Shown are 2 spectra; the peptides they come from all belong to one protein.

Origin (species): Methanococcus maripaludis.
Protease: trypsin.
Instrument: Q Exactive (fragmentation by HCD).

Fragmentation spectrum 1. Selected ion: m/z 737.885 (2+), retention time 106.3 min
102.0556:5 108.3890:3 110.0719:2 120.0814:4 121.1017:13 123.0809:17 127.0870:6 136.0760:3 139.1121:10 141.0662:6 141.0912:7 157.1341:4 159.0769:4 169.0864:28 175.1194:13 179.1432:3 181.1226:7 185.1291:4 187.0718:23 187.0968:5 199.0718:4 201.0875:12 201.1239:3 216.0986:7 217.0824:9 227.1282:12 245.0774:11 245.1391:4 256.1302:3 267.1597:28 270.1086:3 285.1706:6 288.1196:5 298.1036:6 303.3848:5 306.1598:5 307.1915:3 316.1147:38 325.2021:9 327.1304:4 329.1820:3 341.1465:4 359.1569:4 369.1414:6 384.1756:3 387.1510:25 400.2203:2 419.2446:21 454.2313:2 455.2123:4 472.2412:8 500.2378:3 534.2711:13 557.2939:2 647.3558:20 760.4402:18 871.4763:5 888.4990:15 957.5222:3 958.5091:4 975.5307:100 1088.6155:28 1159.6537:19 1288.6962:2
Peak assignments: 175.1194: y(1), 306.1598: y(2), 419.2446: y(3), 534.2711: y(4), 647.3558: y(5), 760.4402: y(6), 888.4990: y(7), 975.5307: y(8), 1088.6155: y(9), 1159.6537: y(10), 1288.6962: y(11), 187.0718: b(2), 316.1147: b(3), 387.1510: b(4), 500.2378: b(5), 871.4763: y(7)-NH3, 957.5222: y(8)-H2O, 958.5091: y(8)-NH3, 298.1036: b(3)-H2O, 369.1414: b(4)-H2O, 159.0769: a(2), 288.1196: a(3), 359.1569: a(4), 472.2412: a(5), 157.1341: int. AI-CO, 185.1291: int. AI, 201.0875: int. EA, 201.1239: int. IS, 216.0986: int. SQ, 217.0824: int. DE-CO, 245.0774: int. DE, 329.1820: int. ISQ, 400.2203: int. AISQ, 102.0556: Imm-E
Proposed peptide: ADEAISQILDLMR [0.99]

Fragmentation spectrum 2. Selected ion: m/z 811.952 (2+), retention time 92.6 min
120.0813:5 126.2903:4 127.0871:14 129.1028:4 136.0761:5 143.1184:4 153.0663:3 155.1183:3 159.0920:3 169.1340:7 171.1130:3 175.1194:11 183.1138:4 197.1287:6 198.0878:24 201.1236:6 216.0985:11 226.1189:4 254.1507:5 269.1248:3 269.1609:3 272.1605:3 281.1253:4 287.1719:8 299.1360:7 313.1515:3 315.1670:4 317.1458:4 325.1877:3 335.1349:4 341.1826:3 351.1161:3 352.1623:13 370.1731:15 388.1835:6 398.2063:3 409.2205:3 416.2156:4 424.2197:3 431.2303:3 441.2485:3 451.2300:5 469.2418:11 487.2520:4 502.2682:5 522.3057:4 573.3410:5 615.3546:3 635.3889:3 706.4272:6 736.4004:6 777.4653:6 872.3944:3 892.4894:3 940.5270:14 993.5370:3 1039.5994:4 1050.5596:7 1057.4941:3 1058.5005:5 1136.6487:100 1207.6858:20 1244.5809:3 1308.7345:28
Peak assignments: 175.1194: y(1), 409.2205: y(3), 522.3057: y(4), 635.3889: y(5), 706.4272: y(6), 777.4653: y(7), 940.5270: y(8), 1039.5994: y(9), 1136.6487: y(10), 1207.6858: y(11), 1308.7345: y(12), 216.0985: b(3), 315.1670: b(4), 416.2156: b(5), 487.2520: b(6), 198.0878: b(3)-H2O, 398.2063: b(5)-H2O, 469.2418: b(6)-H2O, 287.1719: a(4), 143.1184: int. AV-CO, 169.1340: int. PV-CO, 171.1130: int. AV, 183.1138: int. VT-H2O, 197.1287: int. PV, 201.1236: int. VT, 254.1507: int. AVT-H2O, 272.1605: int. AVT, 431.2303: int. APVY, 502.2682: int. PVYAA, 615.3546: int. PVYAAI, 136.0761: Imm-Y
Proposed peptide: GSAVTAPVYAAILAYR [0.99]

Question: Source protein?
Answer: 5,10-methenyltetrahydromethanopterin hydrogenase (hmd, Q6M0Z1).

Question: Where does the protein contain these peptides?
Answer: GSAVTAPVYAAILAYR (253-268), ADEAISQILDLMR (286-298).

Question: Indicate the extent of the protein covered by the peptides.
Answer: 29 of the 354 residues, or 8%.